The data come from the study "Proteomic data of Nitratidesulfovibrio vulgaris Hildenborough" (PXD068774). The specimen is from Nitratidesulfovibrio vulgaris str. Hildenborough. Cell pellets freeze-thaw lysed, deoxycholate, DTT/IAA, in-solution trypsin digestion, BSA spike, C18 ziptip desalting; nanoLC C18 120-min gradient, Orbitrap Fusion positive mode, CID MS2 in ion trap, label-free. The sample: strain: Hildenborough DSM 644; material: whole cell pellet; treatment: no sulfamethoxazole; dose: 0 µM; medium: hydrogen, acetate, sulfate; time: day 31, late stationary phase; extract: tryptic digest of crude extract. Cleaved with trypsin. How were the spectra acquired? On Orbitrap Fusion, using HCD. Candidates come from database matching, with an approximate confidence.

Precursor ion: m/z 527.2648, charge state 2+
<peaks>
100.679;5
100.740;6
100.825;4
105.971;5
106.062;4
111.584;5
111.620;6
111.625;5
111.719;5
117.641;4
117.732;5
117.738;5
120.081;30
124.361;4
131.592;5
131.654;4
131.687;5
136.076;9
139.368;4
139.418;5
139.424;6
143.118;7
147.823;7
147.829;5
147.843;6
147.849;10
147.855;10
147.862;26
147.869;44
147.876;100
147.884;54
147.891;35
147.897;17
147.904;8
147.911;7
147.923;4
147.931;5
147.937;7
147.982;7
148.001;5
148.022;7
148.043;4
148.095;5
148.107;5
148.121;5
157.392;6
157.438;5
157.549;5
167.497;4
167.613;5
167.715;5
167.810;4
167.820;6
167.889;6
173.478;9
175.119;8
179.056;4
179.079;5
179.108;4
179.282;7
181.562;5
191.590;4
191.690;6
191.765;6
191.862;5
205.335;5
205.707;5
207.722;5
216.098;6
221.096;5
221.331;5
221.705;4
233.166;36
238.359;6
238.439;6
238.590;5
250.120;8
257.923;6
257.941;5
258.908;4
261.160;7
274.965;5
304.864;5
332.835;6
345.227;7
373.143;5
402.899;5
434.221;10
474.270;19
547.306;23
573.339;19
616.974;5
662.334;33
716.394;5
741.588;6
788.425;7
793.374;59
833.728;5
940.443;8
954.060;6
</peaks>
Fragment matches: 175.119 is y1, 434.221 is y3, 547.306 is y4, 662.334 is y5, 793.374 is y6, 940.443 is y7, 261.160 is b2, 233.166 is a2, 120.081 is imm(F)
ID: LFMDIC[Carbamidomethyl]VR, near certain, 99%
Chemical formula: C46H76N12O12S2 | Calculated monoisotopic mass: 1052.5147 Da | Matched intensity: 22% | Bond coverage: 6 of 7 | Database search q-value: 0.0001 | From protein: Reductase, iron-sulfur binding subunit, putative (DVU_1289, Q72CJ4) | Location: 87-94 | Species: Nitratidesulfovibrio vulgaris | Stretches of unproven order: C6-V7
Apparently also in the isolation window: NYNTALISQVEGIR/3 at m/z 526.61, with 345.227 is y3, 474.270 is y4, 573.339 is y5, 788.425 is y7